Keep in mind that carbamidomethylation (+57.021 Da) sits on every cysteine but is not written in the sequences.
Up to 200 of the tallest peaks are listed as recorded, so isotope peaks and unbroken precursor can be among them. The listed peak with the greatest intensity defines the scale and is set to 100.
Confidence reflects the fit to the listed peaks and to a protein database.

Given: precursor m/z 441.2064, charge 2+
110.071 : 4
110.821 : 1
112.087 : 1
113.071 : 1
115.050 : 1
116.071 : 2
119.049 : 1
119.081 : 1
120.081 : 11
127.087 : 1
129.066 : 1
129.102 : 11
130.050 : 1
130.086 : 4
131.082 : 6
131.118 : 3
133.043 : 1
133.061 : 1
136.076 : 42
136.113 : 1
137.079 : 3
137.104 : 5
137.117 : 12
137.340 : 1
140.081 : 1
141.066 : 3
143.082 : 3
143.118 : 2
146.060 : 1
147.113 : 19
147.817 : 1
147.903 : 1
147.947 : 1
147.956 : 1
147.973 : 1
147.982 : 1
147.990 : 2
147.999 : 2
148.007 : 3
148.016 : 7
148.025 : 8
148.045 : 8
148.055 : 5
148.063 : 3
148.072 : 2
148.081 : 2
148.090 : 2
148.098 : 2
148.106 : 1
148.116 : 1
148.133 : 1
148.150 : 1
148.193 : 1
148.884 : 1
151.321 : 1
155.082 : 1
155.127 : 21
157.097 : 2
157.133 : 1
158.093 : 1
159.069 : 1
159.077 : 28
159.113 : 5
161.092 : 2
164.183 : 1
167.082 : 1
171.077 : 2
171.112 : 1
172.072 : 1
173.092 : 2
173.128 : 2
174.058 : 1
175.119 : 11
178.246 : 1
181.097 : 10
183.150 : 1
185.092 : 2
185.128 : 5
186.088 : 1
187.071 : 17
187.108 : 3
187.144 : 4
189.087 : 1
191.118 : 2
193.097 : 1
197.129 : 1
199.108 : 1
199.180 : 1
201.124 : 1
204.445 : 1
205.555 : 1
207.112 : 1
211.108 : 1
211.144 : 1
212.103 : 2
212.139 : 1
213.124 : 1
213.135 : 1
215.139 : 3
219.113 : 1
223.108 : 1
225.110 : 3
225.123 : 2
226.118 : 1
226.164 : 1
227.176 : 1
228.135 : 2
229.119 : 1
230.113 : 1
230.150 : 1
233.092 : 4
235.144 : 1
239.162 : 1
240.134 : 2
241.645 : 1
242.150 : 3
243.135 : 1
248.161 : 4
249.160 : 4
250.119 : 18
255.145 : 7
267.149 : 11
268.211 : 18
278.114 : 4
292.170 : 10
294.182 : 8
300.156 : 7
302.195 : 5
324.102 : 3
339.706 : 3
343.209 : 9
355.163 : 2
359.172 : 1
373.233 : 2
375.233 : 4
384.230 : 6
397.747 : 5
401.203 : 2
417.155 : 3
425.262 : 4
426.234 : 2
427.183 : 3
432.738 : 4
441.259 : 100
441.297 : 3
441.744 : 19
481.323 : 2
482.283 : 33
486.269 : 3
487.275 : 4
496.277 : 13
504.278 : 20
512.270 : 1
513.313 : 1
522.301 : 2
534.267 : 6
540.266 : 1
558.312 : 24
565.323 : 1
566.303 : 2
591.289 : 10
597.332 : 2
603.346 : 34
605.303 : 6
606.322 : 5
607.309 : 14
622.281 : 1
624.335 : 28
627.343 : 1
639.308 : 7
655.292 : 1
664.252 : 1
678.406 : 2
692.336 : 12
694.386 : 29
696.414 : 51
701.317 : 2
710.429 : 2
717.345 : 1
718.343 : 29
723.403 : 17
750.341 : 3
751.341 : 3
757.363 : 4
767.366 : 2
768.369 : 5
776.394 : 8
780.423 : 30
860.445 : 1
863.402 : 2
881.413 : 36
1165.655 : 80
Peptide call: YCANAFK[+8.0142]
Match confidence: 90%
Other contenders: none found
Modified residues: a heavy SILAC label on K7
Precursor error: -1.2 ppm
Matched intensity: 16%
Protein: ATP-binding cassette sub-family E member 1 (ABCE1, P61221)
Taxon: Homo sapiens
Neutral mass: 880.398 Da
Order not fixed by the main ion series: none
Annotation: Imm-F = 120.081 | Imm-C(cam) = 133.043 | Imm-Y = 136.076 | Imm-Y isotope = 137.079 | y1-18 = 137.117 | y1 = 155.127 | y2 = 302.195 | b2 = 324.102 | y3 = 373.233 | y4 = 487.275 | y5 = 558.312 | y6-17 = 701.317 | y6 = 718.343 | precursor = 881.413

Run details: Taxon: Homo sapiens. Jurkat-PD-1-OST cells mixed with SILAC heavy (Lys8/Arg10) Raji cells plus SEE, lysed in n-dodecyl-β-maltoside, Strep-Tactin affinity purification, trypsin digestion; Orbitrap Fusion Lumos HCD data-dependent acquisition. The sample: strain: Jurkat T cells with heavy-labelled Raji B cells; material: PD-1-OST affinity-purified complexes from cell lysate; extract: Strep-Tactin affinity purification. Protein digestion was performed with trypsin. Source instrument: Orbitrap Fusion Lumos. Where isotope peaks gave a fragment's charge, it was converted to its singly charged m/z.